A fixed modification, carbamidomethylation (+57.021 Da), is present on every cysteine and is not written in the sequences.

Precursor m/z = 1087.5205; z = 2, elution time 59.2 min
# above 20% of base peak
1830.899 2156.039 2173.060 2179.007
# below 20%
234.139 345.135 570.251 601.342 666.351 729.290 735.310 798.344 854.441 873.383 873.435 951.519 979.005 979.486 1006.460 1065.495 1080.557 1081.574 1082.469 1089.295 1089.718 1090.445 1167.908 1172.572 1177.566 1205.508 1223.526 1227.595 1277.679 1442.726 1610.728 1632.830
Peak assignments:
y9+ 951.519
y10+ 1080.557
y11+ 1227.595
b5+ 570.251
b10+ 1223.526
b10-H2O+ 1205.508
First choice: ENTPQYTIM[+15.9949]EPSTVYGISK
ID confidence: 0.90
Other possibilities: none close
Modifications: oxidation on M9; Monoisotopic mass: 2173.0249 Da; Share of listed intensity explained: 8%; Bond coverage: 4 of 18; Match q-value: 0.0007; Residues the ladder does not order: E1-Q5, Y6-I8, P11-K19

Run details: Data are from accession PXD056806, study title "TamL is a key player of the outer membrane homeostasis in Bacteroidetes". Sample from Flavobacterium johnsoniae. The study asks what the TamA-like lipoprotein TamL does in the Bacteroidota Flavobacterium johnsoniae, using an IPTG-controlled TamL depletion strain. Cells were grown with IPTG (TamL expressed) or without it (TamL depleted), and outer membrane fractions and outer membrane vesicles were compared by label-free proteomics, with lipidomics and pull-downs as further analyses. Sample conditions: medium: CYE medium. Proteolysis was carried out with trypsin. MS/MS acquired on timsTOF Pro.